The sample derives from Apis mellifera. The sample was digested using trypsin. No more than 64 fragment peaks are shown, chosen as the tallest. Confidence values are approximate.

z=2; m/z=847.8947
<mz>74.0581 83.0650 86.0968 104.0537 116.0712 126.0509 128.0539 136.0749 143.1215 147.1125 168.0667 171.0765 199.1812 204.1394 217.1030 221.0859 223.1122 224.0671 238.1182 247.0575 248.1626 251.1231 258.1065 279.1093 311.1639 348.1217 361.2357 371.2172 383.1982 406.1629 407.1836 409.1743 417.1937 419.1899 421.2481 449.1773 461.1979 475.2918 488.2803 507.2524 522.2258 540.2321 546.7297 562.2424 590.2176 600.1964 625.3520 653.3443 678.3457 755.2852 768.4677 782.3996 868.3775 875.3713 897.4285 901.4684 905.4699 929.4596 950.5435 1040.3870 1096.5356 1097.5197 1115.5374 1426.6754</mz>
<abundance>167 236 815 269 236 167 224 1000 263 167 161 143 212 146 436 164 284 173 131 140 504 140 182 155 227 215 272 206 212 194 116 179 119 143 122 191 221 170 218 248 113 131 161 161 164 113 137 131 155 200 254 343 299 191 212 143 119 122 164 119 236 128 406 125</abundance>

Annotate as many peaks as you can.
147.1125	y1+
248.1626	y2+
361.2357	y3+
653.3443	y5+
782.3996	y6+
929.4596	y7+
1115.5374	y9+
1097.5197	y9-H2O+
1426.6754	y12-H2O+
348.1217	b3-H2O+
449.1773	b4-H2O+
562.2424	b5-H2O+
223.1122	a2+
406.1629	int(EFE)
417.1937	int(SDTL)
74.0581	imm T
86.0968	imm L/I
136.0749	imm Y

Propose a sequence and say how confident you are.
YSDTLGEFEEYITK [0.99]

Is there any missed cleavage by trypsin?
The peptide contains none.